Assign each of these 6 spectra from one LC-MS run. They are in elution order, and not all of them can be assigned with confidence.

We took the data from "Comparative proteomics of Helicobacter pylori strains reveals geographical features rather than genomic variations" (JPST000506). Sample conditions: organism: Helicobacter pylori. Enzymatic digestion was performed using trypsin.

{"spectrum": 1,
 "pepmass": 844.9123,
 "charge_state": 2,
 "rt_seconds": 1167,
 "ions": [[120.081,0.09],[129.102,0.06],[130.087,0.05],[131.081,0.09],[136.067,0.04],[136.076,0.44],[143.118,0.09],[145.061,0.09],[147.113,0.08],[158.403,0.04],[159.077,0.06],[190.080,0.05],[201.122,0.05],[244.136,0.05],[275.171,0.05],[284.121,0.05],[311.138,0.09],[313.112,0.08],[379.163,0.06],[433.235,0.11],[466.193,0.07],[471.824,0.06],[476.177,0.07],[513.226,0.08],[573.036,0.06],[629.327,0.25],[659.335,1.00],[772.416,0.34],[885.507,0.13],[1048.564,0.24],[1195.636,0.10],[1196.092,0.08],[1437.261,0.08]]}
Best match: SAN(deam)GYFYLLPESAQK, strong
Annotation:
y6+: 659.335
Imm-Y: 136.076
y7+: 772.416
y9+: 1048.564
y8+: 885.507
y4+: 433.235
y10+: 1195.636
Imm-F: 120.081
a2+: 131.081
internal YF: 311.138
internal PESAQ: 513.226
y1+: 147.113
b4-H2O+: 313.112
b5-H2O+: 476.177
b2+: 159.077
y1-H2O+: 129.102
y2+: 275.171
y1-NH3+: 130.087

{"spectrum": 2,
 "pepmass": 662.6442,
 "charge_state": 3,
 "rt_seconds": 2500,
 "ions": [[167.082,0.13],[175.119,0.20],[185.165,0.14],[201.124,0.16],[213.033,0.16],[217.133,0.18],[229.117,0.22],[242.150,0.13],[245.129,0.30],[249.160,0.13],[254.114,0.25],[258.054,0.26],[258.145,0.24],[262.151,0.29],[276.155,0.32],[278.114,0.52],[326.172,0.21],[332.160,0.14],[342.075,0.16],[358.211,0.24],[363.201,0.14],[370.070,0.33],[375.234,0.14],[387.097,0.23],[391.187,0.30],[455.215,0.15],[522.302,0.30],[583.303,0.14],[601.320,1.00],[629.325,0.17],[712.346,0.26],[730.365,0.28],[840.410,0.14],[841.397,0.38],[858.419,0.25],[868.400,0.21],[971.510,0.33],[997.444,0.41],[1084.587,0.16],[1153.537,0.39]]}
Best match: C(cam)N(-nh3)EPSSPFLIQEPLDEK, moderate
Annotation:
y5+: 601.320
y7-NH3+: 841.397
b3-NH3+: 370.070
y8+: 971.510
y2+: 276.155
y3+: 391.187
internal PF: 245.129
y6+: 730.365
b2+: 258.054
y6-H2O+: 712.346
y7+: 858.419
y2-H2O+: 258.145
internal PFL: 358.211
b3+: 387.097
internal LD: 229.117
internal PLD: 326.172
internal PF-CO: 217.133
internal PSSPFL: 629.325
y9+: 1084.587
internal LD-CO: 201.124
internal EPLD: 455.215
y7-H2O+: 840.410
y5-H2O+: 583.303
internal SPF: 332.160
internal IQ: 242.150

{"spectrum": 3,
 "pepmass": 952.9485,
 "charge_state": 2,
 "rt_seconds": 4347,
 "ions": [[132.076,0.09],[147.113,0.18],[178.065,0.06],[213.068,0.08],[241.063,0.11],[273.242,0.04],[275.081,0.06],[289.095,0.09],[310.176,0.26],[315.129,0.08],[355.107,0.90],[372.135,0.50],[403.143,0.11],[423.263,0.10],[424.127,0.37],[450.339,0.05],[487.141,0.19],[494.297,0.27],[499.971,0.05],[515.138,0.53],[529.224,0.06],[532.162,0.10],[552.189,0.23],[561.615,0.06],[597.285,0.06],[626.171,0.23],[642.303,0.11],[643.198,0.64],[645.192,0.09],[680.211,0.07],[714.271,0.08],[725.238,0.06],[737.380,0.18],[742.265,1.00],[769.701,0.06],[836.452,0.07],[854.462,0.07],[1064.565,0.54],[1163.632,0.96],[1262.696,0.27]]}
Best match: C(pyrocam)PNC(cam)QVVIDVNEALYK, moderate
Annotation:
b6+: 742.265
y10+: 1163.632
b3+: 355.107
b5+: 643.198
y9+: 1064.565
b4+: 515.138
internal PNC(cam): 372.135
y4+: 494.297
y11+: 1262.696
y2+: 310.176
b5-NH3+: 626.171
a4+: 487.141
y6+: 737.380
y1+: 147.113
b2+: 241.063
y3+: 423.263
internal C(cam)Q: 289.095
internal NEA: 315.129
a2+: 213.068
a6+: 714.271
y7+: 836.452
b6-NH3+: 725.238
internal NC(cam): 275.081

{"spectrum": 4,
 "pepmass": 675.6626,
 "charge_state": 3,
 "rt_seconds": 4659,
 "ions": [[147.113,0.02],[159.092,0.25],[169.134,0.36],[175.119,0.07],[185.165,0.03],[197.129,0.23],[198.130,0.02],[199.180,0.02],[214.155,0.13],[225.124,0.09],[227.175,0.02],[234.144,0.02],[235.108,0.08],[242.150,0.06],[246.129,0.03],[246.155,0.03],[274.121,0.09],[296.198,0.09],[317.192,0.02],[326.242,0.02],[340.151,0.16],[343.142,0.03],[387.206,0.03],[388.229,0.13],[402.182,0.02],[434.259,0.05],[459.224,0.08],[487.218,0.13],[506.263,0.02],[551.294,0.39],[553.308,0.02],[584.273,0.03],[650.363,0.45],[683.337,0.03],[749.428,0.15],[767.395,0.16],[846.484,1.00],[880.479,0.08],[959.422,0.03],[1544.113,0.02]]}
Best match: (cam)-ALC(cam)SLENNWLGFESLSK, moderate
Annotation:
Imm-W: 159.092
y7+: 767.395
a2+: 214.155
y8+: 880.479
b2+: 242.150
y4+: 434.259
b8+: 959.422
y1+: 147.113
y2+: 234.144
b3+: 402.182

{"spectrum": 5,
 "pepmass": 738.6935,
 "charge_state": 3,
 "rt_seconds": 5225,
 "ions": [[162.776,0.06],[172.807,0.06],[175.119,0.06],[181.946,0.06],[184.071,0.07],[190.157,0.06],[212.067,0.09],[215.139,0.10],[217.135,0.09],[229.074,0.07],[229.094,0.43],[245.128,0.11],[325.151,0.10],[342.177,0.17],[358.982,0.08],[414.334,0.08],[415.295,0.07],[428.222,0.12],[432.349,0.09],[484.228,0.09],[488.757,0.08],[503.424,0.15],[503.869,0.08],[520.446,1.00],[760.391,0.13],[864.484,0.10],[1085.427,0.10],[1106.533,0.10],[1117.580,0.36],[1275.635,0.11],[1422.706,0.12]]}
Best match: NNLYGMVFGLNSFDITSH(cam)K, very weak
Annotation:
b2+: 229.094
b3+: 342.177
y12+: 1422.706
y3+: 428.222
y11+: 1275.635
b3-NH3+: 325.151
b2-NH3+: 212.067

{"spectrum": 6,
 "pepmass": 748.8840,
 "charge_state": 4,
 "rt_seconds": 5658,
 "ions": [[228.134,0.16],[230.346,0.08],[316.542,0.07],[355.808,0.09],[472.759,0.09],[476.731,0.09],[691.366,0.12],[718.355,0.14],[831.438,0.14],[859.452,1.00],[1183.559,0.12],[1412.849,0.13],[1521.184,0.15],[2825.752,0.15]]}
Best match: LNQAYQIIQTALNQSQGGGM(ox)PALNDTTK with an M+1 precursor, weak
Annotation:
y8+: 859.452
b2+: 228.134
b7+: 831.438
b6+: 718.355
y6+: 691.366